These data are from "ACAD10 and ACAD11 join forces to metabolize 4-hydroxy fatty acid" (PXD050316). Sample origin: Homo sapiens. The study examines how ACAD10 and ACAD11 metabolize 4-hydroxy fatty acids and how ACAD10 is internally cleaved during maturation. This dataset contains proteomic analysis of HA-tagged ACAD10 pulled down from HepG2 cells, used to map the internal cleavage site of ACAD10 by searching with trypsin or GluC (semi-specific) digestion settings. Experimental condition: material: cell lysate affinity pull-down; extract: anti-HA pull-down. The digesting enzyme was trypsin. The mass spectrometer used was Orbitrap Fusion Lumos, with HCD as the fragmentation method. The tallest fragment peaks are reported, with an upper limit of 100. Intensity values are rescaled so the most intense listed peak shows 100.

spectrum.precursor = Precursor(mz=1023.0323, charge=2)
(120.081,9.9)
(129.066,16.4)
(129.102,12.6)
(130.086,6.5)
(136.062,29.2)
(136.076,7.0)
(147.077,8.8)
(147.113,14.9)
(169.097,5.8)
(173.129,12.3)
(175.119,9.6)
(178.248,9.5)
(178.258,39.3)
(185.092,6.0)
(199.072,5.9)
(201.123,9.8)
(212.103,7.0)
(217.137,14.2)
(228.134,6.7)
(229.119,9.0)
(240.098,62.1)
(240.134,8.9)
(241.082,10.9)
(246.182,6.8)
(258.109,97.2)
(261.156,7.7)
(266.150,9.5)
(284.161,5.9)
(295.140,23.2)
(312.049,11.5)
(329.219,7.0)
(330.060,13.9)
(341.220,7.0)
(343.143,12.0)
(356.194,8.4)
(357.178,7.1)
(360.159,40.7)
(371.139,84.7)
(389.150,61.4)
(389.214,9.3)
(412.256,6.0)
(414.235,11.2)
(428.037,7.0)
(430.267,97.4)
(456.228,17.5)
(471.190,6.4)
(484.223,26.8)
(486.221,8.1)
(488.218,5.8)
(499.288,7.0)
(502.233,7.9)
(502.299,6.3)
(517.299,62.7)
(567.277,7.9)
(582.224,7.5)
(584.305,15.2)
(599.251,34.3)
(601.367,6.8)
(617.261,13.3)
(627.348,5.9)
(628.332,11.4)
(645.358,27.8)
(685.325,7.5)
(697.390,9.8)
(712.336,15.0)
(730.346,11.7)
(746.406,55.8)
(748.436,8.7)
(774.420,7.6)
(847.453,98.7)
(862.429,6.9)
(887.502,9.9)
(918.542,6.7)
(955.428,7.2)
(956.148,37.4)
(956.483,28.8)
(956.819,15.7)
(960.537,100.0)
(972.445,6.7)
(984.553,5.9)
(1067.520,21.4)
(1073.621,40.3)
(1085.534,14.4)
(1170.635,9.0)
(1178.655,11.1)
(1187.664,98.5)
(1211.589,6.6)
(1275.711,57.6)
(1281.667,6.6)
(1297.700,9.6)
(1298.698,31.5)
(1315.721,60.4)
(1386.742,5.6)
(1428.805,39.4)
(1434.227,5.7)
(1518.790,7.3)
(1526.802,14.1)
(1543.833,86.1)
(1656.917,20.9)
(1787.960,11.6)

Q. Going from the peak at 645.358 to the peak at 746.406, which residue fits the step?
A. The residue mass of threonine (T) is 101.048, which matches the gap of 101.048.

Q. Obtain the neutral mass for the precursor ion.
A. Taking the proton mass 1.00728 off the m/z and then multiplying by 2 gives 2044.050 Da.

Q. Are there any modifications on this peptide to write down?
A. No, nothing to report.

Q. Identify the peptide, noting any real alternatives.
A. EQMIDLQNLLTTQSPSVK
Certainty: 99%
Other contenders: n/a

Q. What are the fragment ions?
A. 129.10 (y1-H2O); 130.09 (y1-NH3); 147.11 (y1); 185.09 (internal SP); 201.12 (internal ID-CO); 228.13 (internal NL); 229.12 (internal ID); 240.10 (b2-H2O); 241.08 (b2-NH3); 246.18 (y2); 258.11 (b2); 266.15 (internal PSV-H2O); 284.16 (internal PSV); 341.22 (internal NLL); 356.19 (internal LQN); 357.18 (internal DLQ); 360.16 (internal MID); 371.14 (b3-H2O); 389.15 (b3); 412.26 (y4-H2O); 430.27 (y4); 484.22 (b4-H2O); 488.22 (internal QMID); 499.29 (y5-H2O); 502.23 (b4); 517.30 (y5); 599.25 (b5-H2O); 617.26 (b5); 627.35 (y6-H2O); 628.33 (y6-NH3); 645.36 (y6); 712.34 (b6-H2O); 730.35 (b6); 746.41 (y7); 847.45 (y8); 955.43 (b8-NH3); 960.54 (y9); 972.45 (b8); 1067.52 (b9-H2O); 1073.62 (y10); 1085.53 (b9); 1170.64 (y11-NH3); 1187.66 (y11); 1298.70 (y12-NH3); 1315.72 (y12); 1428.81 (y13); 1526.80 (y14-NH3); 1543.83 (y14); 1656.92 (y15); 1787.96 (y16)

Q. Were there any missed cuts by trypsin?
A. No missed sites.